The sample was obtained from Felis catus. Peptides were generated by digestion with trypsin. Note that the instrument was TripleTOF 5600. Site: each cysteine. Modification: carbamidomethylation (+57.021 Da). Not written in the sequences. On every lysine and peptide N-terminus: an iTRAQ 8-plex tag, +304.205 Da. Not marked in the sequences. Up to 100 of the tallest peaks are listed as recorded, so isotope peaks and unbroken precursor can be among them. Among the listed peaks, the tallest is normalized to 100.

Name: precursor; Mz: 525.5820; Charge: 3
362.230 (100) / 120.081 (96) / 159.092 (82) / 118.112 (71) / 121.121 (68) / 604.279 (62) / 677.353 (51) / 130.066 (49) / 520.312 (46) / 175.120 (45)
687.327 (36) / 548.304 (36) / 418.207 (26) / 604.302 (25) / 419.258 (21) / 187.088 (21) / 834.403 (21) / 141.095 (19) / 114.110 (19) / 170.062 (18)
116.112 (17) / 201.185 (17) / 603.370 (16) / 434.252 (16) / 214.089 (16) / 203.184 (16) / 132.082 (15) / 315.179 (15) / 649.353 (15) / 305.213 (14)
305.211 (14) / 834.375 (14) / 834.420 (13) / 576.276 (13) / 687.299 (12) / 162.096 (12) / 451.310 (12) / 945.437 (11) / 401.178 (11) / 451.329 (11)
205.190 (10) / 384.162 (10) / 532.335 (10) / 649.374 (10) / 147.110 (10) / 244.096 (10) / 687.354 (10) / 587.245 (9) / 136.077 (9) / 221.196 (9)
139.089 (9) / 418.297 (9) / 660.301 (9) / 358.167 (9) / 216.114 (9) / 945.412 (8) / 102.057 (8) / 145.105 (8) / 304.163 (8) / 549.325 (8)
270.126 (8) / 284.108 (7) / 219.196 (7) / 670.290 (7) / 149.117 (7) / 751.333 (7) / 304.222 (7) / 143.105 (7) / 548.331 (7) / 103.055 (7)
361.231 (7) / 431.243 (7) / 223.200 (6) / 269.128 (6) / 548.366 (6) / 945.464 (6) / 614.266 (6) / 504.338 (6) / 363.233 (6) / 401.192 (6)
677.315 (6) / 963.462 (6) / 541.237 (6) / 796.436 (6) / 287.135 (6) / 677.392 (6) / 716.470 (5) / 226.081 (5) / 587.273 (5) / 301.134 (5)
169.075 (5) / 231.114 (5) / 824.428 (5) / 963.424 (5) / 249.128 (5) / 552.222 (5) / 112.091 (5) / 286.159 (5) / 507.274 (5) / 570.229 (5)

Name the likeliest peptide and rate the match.
GWEFM[Oxidation]WNER (99%)

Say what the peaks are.
Imm-E: 102.057
reporter: 114.110
reporter: 116.112
reporter: 118.112
reporter: 121.121
Imm-W: 159.092
y1: 175.120
y2-NH3: 287.135
y2: 304.163
tag ion: 305.213
b1: 362.230
b1 isotope: 363.233
y3-NH3: 401.178
y3: 418.207
a2: 520.312
b2: 548.304
y4: 604.279
a3: 649.353
b3: 677.353
y5-CH4SO: 687.327
y5: 751.333
a4: 796.436
b4: 824.428

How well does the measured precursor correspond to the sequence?
The mass error is -3.1 ppm, as the calculated m/z is 525.5836.

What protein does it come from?
Creatine kinase U-type, mitochondrial (CKMT1B, A0ABI8ACP1), residues 423 to 431 (not unique: other genes encoding it, 1).

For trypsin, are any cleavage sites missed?
Zero missed sites.

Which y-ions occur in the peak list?
y1, y2, y3, y4 and y5.